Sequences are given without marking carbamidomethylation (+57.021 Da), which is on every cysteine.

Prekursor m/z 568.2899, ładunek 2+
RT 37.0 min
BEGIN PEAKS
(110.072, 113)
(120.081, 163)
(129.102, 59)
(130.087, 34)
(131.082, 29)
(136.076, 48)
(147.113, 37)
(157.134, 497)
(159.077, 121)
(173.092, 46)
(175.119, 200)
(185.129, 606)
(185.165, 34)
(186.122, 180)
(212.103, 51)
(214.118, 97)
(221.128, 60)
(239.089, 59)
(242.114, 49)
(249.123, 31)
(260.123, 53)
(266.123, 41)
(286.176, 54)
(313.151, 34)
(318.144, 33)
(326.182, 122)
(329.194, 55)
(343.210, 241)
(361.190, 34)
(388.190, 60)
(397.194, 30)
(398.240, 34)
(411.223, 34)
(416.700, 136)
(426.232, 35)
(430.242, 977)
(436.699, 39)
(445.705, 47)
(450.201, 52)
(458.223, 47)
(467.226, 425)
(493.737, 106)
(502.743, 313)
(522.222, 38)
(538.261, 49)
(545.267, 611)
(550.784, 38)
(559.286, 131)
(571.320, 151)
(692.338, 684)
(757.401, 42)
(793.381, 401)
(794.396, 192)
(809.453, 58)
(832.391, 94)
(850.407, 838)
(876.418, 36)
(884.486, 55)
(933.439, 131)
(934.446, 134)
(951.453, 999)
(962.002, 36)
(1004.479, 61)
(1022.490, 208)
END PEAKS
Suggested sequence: LATGTFDSPAR
Confidence in the match: almost certain, 99%
Close rivals: none close
Formula: C49H78N14O17
Monoisotopic mass: 1134.5669 Da
Explained intensity: 81%
Bond coverage: 9 of 10
Source protein: Oxidative stress-induced growth inhibitor 1 (OSGIN1, Q9UJX0)
Organism: Homo sapiens
Peak annotations: 120.08 [immonium F] | 131.08 [internal TG-CO] | 157.13 [a2] | 159.08 [internal TG] | 173.09 [internal AT] | 175.12 [y1] | 185.13 [b2] | 221.13 [internal TF-CO] | 242.11 [internal TGT-H2O] | 249.12 [internal TF] | 260.12 [internal TGT] | 286.18 [b3] | 326.18 [y3-NH3] | 343.21 [y3] | 388.19 [y7-H2O^2] | 397.19 [y7^2] | 416.70 [y8-H2O^2] | 426.23 [b5-H2O] | 430.24 [y4] | 467.23 [y9-H2O^2] | 502.74 [y10-H2O^2] | 545.27 [y5] | 559.29 [prec-H2O^2] | 692.34 [y6] | 793.38 [b8] | 832.39 [y8-H2O] | 850.41 [y8] | 933.44 [y9-H2O] | 934.45 [y9-H2O 13C] | 951.45 [y9] | 1004.48 [y10-H2O] | 1022.49 [y10]

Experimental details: Species of origin: Homo sapiens. Fragmentation: HCD.